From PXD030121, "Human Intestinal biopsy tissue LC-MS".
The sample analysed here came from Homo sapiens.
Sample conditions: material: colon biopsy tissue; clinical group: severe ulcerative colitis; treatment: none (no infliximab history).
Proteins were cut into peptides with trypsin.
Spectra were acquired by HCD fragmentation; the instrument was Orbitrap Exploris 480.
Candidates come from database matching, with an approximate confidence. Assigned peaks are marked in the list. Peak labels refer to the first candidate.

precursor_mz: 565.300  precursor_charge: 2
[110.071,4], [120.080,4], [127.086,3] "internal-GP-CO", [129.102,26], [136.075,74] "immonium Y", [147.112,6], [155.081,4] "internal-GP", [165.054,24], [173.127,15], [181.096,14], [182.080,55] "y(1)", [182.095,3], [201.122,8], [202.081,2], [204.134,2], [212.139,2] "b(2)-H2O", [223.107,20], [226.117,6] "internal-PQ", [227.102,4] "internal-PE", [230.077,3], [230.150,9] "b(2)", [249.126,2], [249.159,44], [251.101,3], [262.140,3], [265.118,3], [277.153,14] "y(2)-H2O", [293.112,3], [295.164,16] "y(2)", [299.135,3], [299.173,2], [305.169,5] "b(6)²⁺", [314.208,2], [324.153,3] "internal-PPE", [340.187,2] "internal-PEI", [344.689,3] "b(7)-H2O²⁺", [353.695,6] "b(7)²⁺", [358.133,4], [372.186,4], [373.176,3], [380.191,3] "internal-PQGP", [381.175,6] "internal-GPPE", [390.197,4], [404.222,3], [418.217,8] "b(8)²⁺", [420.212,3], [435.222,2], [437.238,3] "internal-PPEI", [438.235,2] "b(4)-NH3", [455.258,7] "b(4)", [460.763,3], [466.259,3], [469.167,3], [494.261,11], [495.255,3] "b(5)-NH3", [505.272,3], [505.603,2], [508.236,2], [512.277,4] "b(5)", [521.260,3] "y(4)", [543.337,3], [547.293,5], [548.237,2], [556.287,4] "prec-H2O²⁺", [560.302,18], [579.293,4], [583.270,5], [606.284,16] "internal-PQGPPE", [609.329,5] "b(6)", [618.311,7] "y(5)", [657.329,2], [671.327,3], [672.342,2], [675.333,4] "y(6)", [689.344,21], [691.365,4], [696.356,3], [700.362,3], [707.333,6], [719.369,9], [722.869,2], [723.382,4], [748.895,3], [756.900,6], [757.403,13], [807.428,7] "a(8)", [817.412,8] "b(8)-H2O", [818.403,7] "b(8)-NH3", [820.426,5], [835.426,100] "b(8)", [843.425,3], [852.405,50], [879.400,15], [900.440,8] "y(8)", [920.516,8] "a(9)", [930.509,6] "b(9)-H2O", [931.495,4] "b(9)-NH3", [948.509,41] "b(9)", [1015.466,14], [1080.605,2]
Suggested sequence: KTPQGPPEIY
Confidence: 90%
Mods: none
Molecular formula: C52H80N12O16
Theoretical neutral mass: 1128.5815 Da
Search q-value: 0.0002
From protein: Protein CDV3 homolog (CDV3, Q9UKY7)
Position in protein: 181-190
Species: Homo sapiens